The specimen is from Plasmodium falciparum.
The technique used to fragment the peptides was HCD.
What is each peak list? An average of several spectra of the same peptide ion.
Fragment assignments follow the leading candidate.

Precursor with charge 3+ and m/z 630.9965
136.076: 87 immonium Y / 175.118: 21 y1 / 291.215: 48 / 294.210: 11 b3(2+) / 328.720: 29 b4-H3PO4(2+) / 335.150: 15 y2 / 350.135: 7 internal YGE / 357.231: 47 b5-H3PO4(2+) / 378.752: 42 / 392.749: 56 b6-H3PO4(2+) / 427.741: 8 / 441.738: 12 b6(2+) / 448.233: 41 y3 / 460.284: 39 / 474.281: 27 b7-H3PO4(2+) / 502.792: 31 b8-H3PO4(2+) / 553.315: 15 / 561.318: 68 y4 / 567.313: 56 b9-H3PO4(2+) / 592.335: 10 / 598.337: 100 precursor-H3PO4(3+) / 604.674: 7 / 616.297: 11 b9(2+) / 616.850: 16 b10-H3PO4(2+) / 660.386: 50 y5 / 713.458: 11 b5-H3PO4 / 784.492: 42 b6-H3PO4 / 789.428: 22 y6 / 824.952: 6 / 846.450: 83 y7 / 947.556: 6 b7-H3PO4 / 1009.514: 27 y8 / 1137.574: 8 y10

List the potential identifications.
(+144.10)-K(+144.10)LGS(+79.97)GAYGEVLLC(+57.02)R
Confidence in the match: 99%

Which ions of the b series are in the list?
b3, b6 and b9.

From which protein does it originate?
Calcium-dependent protein kinase 1 (CDPK1, P62344), residues 61 to 74.